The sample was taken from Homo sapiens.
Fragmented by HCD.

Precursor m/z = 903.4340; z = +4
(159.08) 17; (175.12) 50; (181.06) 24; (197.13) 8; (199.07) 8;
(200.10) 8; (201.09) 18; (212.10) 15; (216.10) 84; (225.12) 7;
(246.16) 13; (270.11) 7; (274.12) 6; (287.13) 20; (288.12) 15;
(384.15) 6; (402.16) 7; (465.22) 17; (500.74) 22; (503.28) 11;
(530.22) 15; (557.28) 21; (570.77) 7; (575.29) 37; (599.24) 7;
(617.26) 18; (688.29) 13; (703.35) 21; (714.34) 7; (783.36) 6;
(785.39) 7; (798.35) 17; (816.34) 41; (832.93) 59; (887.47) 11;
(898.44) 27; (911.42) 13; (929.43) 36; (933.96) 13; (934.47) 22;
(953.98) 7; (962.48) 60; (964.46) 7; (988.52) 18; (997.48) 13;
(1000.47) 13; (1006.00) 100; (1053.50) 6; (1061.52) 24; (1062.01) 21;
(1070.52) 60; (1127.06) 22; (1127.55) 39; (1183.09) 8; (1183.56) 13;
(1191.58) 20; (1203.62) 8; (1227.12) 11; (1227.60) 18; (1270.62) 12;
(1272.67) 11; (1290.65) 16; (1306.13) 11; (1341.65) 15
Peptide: SQASGGEAQIAASAELESGAMPWSLLQHIDERDR
Chance of being right: 99%
Alternative assignments: none close
Molecular formula: C151H240N46O55S; Bonds covered: 19 of 33; From protein: Growth/differentiation factor 9 (GDF9, O60383); Protein positions: 25-58; Precursor neutral mass: 3609.707 Da; Residues the ladder does not order: S1-Q2, S4-E7, P22-D30, E31-D33
Peak annotations:
(159.08) 17 [int(AS)]; (175.12) 50 [y1+]; (181.06) 24 [?]; (197.13) 8 [?]; (199.07) 8 [b2-NH3+];
(200.10) 8 [int(QA)]; (201.09) 18 [int(EA)]; (212.10) 15 [?]; (216.10) 84 [b2+]; (225.12) 7 [?];
(246.16) 13 [?]; (270.11) 7 [b3-NH3+]; (274.12) 6 [?]; (287.13) 20 [b3+]; (288.12) 15 [int(SAE)];
(384.15) 6 [?]; (402.16) 7 [?]; (465.22) 17 [?]; (500.74) 22 [?]; (503.28) 11 [?];
(530.22) 15 [?]; (557.28) 21 [y4-H2O+]; (570.77) 7 [?]; (575.29) 37 [y4+]; (599.24) 7 [b7-H2O+];
(617.26) 18 [b7+]; (688.29) 13 [b8+]; (703.35) 21 [?]; (714.34) 7 [?]; (783.36) 6 [?];
(785.39) 7 [y6-H2O+]; (798.35) 17 [b9-H2O+]; (816.34) 41 [b9+]; (832.93) 59 [y13++]; (887.47) 11 [?];
(898.44) 27 [y14++]; (911.42) 13 [b10-H2O+]; (929.43) 36 [b10+]; (933.96) 13 [y15++]; (934.47) 22 [y15++ isotope];
(953.98) 7 [?]; (962.48) 60 [y16++]; (964.46) 7 [?]; (988.52) 18 [?]; (997.48) 13 [y17-NH3++];
(1000.47) 13 [b11+]; (1006.00) 100 [y17++]; (1053.50) 6 [b12-H2O+]; (1061.52) 24 [y18-H2O++]; (1062.01) 21 [y18-NH3++];
(1070.52) 60 [y18++]; (1127.06) 22 [y19++]; (1127.55) 39 [y19++ isotope]; (1183.09) 8 [?]; (1183.56) 13 [?];
(1191.58) 20 [y20++]; (1203.62) 8 [?]; (1227.12) 11 [y21++]; (1227.60) 18 [?]; (1270.62) 12 [y22++];
(1272.67) 11 [?]; (1290.65) 16 [?]; (1306.13) 11 [y23++]; (1341.65) 15 [y24++]